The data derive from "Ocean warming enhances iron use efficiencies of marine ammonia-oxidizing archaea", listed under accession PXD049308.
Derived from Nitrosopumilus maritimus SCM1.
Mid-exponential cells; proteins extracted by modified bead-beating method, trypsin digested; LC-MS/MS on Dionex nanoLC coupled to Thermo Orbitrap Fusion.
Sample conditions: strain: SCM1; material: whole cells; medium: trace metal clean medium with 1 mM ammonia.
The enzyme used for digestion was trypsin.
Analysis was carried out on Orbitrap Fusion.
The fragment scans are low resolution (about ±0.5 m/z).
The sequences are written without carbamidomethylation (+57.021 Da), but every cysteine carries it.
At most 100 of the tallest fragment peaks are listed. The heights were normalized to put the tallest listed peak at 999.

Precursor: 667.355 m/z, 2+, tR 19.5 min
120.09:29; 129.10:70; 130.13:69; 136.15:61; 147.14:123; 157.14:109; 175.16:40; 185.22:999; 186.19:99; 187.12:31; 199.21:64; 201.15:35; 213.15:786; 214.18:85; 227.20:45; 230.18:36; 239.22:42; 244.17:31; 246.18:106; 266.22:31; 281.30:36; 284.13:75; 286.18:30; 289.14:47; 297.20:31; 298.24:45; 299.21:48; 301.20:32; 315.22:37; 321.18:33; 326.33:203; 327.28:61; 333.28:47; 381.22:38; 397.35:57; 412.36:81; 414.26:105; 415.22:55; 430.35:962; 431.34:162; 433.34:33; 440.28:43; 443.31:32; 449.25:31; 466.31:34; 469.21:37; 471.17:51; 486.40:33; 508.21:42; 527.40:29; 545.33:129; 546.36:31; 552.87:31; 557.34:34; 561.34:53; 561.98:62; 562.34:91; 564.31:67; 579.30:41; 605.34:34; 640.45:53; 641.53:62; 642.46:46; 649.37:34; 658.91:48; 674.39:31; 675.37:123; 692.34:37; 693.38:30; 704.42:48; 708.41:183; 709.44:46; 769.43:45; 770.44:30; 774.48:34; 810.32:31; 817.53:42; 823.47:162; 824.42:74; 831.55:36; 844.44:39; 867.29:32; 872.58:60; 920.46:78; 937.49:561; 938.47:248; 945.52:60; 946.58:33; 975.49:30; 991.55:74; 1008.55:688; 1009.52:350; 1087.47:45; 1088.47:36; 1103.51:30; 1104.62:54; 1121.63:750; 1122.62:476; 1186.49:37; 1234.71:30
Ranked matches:
1) VILANDYDPSVK (near certain)
Modifications: none; Molecular formula: C60H96N14O20; Theoretical neutral mass: 1332.6925 Da; Explained intensity: 70%; Organism: Nitrosopumilus maritimus; Observed mass: 1332.695 Da; Residues whose order the peaks leave open: none
Ion assignments: immonium Y at 136.15, y1 at 147.14, a2 at 185.22, b2 at 213.15, y2 at 246.18, a3 at 298.24, y3-H2O at 315.22, b3 at 326.33, y3 at 333.28, b4 at 397.35, y4-H2O or y7++ at 412.36, y4 at 430.35, y4 M+1 at 431.34, y5-H2O at 527.40, y5 at 545.33, y5 M+1 at 546.36, y6 at 708.41, y6 M+1 at 709.44, y7 at 823.47, y7 M+1 at 824.42, y8-NH3 at 920.46, y8 at 937.49, y8 M+1 at 938.47, y9-NH3 at 991.55, y9 at 1008.55, y9 M+1 at 1009.52, y10-H2O at 1103.51, y10-NH3 at 1104.62, y10 at 1121.63, y10 M+1 at 1122.62, y11 at 1234.71